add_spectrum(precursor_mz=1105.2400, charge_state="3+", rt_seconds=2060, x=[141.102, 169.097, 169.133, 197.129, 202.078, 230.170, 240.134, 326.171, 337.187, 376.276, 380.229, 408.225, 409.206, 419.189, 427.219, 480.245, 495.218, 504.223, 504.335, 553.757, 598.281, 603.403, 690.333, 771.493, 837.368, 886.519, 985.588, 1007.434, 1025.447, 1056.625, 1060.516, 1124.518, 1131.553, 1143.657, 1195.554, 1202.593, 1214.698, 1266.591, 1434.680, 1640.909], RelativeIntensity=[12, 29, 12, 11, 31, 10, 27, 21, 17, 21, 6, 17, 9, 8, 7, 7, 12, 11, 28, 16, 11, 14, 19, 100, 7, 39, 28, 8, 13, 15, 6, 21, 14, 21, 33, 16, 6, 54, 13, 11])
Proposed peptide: [+229.1629]-DVMDM[+15.9949]STVAAPAPAAPVETASAVDPAVQK[+229.1629]
P(correct): 98%
Theoretical neutral mass: 3312.6987 Da
Explained intensity: 86%
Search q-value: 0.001
Protein: BON domain-containing protein (EU348_04810, A0A411DJK4)
Residues: 80-108
Observed mass: 3312.698 Da
Residues the ladder does not order: D1-D4, S6-T7, P11-A12, P13-A15, P16-T19, P25-A26
Assignments:
- 141.102: int. AP-CO
- 169.097: int. AP
- 169.133: int. PV-CO
- 197.129: int. PV
- 230.170: intact tag
- 240.134: int. AAP
- 326.171: int. PVE
- 337.187: int. APAP
- 376.276: y1
- 408.225: int. PAPAA
- 427.219: int. PVET
- 504.335: y2
- 603.403: y3
- 690.333: b4
- 771.493: y5
- 837.368: b5
- 886.519: y6
- 985.588: y7
- 1007.434: b7-H2O
- 1025.447: b7
- 1056.625: y8
- 1060.516: b8-CH4SO
- 1124.518: b8
- 1131.553: b9-CH4SO
- 1143.657: y9
- 1195.554: b9
- 1202.593: b10-CH4SO
- 1214.698: y10
- 1266.591: b10
- 1434.680: b12
- 1640.909: y14

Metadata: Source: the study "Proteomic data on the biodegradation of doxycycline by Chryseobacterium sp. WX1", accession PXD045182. Derived from Chryseobacterium sp. P567. Experimental condition: strain: WX1; material: cells; time: 24 h; medium: doxycycline degradation medium. The peptides result from digestion with trypsin. The instrument in this experiment was Orbitrap Exploris 480; ions were fragmented by HCD.